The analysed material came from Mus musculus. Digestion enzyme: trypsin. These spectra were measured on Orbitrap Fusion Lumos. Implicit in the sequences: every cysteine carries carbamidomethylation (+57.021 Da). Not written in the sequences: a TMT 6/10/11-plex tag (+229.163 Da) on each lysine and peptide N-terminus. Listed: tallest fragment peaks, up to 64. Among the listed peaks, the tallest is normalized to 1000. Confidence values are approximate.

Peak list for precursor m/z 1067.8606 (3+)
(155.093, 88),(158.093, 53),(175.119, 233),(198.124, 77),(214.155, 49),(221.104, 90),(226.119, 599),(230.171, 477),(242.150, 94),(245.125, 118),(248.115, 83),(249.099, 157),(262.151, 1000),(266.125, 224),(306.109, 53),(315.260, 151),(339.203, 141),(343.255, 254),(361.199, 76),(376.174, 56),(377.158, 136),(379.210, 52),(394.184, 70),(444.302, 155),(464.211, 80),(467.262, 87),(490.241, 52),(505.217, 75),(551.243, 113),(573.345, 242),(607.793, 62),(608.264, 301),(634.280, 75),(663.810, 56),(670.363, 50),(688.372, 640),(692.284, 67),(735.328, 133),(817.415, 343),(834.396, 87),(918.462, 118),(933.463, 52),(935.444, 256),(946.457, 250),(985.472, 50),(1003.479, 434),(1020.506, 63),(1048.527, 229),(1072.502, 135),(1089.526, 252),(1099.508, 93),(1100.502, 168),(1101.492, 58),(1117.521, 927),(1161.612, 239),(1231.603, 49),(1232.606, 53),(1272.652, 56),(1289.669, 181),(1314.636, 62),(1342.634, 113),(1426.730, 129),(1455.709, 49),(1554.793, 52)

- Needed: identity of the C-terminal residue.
  R (arginine).

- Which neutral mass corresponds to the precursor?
  With 1.00728 as the proton mass, (m/z − 1.00728) × 3 = 3200.560 Da.

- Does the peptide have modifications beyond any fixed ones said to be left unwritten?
  Yes. What should be reported: oxidation on M21.

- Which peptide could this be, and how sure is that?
  LTEDEEGNPQLQQHQLITVTM(ox)SSDSR
Conf.: 0.99
Next best: none found

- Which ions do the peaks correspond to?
  262.151 y2, 1117.521 b8, 688.372 b4, 226.119 int. PQ, 230.171 intact tag, 1003.479 b7, 817.415 b5, 935.444 y9-CH4SO, 343.255 b1, 1089.526 a8, 946.457 b6, 573.345 b3, 1161.612 y11-CH4SO, 175.119 y1, 1048.527 y10-CH4SO, 266.125 int. QH, 1289.669 y12-CH4SO, 1100.502 b8-NH3, 444.302 b2, 315.260 a1, 339.203 int. PQL, 735.328 y7-CH4SO, 1426.730 y13-CH4SO, 918.462 a6, 245.125 y2-NH3, 1342.634 b10, 551.243 y5, 242.150 int. QL, 1099.508 b8-H2O, 467.262 int. PQLQ, 834.396 y8-CH4SO, 464.211 y4, 198.124 int. PQ-CO, 634.280 y6-CH4SO, 394.184 int. QQH, 1314.636 a10, 158.093 y1-NH3, 379.210 int. HQL, 1554.793 y14-CH4SO, 985.472 b7-H2O, 670.363 b4-H2O, 214.155 int. QL-CO, 1455.709 b11

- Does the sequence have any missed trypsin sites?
  No missed sites.